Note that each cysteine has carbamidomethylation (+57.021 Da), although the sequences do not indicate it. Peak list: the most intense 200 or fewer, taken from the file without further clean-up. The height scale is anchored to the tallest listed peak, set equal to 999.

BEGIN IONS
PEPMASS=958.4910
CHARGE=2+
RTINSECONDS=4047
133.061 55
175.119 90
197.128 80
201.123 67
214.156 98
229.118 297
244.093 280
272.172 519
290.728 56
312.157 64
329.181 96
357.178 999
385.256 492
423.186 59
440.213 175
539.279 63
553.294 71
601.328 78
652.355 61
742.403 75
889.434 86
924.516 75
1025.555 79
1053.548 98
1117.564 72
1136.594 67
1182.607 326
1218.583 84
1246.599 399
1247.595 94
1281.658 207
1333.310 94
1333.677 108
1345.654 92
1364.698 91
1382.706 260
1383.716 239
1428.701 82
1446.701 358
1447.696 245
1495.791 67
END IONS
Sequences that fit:
* LDQITVEEVM[Oxidation]LT[Formyl]DIPR	moderate, 70%
Observed mass: 1914.967 Da
Fragment ions:
  357.178 b3
  272.172 y2
  385.256 y3
  1246.599 y10
  1446.701 y12
  1182.607 y10-CH4SO
  229.118 b2
  244.093 int. DQ
  1447.696 y12 isotope
  329.181 a3
  1247.595 y10 isotope
  1345.654 y11
  175.119 y1
  889.434 y7
  1428.701 y12-H2O
  742.403 y6
  924.516 y8-CH4SO
  1117.564 y9
  553.294 b5-H2O
  1495.791 y13-CH4SO
  201.123 a2

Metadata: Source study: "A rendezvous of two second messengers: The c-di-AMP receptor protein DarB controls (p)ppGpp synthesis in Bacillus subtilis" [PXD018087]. The biological source of the sample is Bacillus subtilis subsp. subtilis str. 168. Conditions of this sample: strain: 168; material: affinity pull-down eluate; extract: SDS-PAGE gel band, in-gel trypsin digest. Digestion of the proteins employed trypsin. The method of fragmentation was HCD.